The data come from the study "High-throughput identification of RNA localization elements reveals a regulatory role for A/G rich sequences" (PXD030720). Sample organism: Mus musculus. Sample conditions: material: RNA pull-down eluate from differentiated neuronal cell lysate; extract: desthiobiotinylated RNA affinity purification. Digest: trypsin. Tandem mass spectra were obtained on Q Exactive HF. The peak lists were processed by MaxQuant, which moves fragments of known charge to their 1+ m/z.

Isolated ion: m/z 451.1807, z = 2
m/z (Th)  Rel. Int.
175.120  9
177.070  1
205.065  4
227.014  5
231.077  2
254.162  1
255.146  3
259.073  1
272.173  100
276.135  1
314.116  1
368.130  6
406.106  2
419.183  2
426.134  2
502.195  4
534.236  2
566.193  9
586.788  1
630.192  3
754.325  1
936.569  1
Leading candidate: M(ox)GYM(ox)DPR
Estimated confidence: confident
Molecular formula: C36H56N10O13S2
Precursor error: -0.1 ppm
Matched intensity: 88%
Bond coverage: 5 of 6
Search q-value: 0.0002
Protein: Splicing factor, proline- and glutamine-rich (Sfpq, Q8VIJ6)
Location: 592-598
Species: Mus musculus
Neutral mass: 900.347 Da
Residues whose order the peaks leave open: M4-D5
Fragment annotation: 175.120: y1; 177.070: a2; 205.065: b2; 254.162: y2-H2O; 255.146: y2-NH3; 272.173: y2; 368.130: b3; 419.183: parent-CH4SO 2+; 426.134: YM(ox)D internal; 534.236: y4; 566.193: b5-CH4SO; 630.192: b5; 754.325: y6